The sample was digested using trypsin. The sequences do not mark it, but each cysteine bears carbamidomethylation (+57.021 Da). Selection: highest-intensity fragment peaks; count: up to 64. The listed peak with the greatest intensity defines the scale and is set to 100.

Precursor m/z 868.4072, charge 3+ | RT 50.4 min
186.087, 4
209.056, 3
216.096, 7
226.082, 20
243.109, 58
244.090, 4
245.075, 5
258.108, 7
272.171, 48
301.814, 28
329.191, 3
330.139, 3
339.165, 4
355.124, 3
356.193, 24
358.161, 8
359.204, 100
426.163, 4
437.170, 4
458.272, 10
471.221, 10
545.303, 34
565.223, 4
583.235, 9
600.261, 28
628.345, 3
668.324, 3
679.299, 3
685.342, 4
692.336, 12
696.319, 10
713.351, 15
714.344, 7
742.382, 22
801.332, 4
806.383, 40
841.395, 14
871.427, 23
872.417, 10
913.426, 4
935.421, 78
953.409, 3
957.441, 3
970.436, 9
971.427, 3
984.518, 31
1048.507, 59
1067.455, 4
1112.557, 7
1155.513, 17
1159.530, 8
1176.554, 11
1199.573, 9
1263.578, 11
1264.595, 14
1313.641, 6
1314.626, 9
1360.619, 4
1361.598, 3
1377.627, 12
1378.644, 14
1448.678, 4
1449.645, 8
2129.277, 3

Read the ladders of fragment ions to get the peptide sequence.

At charge 3+, a precursor m/z of 868.4072 gives a neutral mass of 2602.200 Da.

With water plus a proton (19.018) as the starting point, the y ladder from the C-terminus reads:
y2 272.171: +253.153 = perhaps P + R (order unknown)
y3 359.204: +87.033 = S
y4 458.272: +99.068 = V
y5 545.303: +87.031 = S
y6 692.336: +147.033 = M(+15.99)
y7 806.383: +114.047 = N
y8 935.421: +129.038 = E
y9 1048.507: +113.086 = L/I
y10 1176.554: +128.047 = Q
y11 1263.578: +87.024 = S
y12 1377.627: +114.049 = N
y13 1448.678: +71.051 = A
Step from the final y ion to the whole peptide (MH+): 1154.53 = a stretch of undetermined residues

b series, N-terminal residue first, counted from a proton (1.007):
b2 243.109: +242.102 = perhaps N + Q (order unknown)
b3 356.193: +113.084 = L/I
b4 471.221: +115.028 = D
b5 600.261: +129.040 = E
b6 713.351: +113.090 = L/I
b7 841.395: +128.044 = Q
b8 970.436: +129.041 = E
b10 1155.513: +185.077 = perhaps A + N, or G + Q (order unknown)

Reading, N- to C-terminus: <242.102>LDELQE<185.077>ANSQLENM(ox)SVS<253.153> (unresolved stretches are given as masses). Leu and Ile weigh the same, so both are written L.

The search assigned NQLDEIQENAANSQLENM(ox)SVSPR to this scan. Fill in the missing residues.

242.102 = NQ (calculated 242.102)
185.077 = NA (calculated 185.080)
253.153 = PR (calculated 253.154)
Its calculated mass is 2602.193 Da, and the precursor gives 2602.200.

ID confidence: high, 99%
Assigned peaks:
ion	m/z
y3	359.204
y8	935.421
y9	1048.507
b2	243.109
y2	272.171
y7	806.383
y5	545.303
b5	600.261
b3	356.193
y8-CH4SO	871.427
y7-CH4SO	742.382
b2-NH3	226.082
b10	1155.513
b6	713.351
b7	841.395
y6	692.336
y12	1377.627
y11	1263.578
y10	1176.554
b4	471.221
y4	458.272
b6-NH3	696.319
b5-NH3	583.235
b8	970.436
int(LDE)	358.161
y10-NH3	1159.530
int(SQ)	216.096
int(QE)	258.108
y12-CH4SO	1313.641
int(DE)	245.075
y12-NH3	1360.619
int(EN)	244.090
y13	1448.678
int(NA)	186.087
b3-NH3	339.165
b9-NH3	1067.455
y6-CH4SO	628.345
int(NSQ)	330.139
b8-NH3	953.409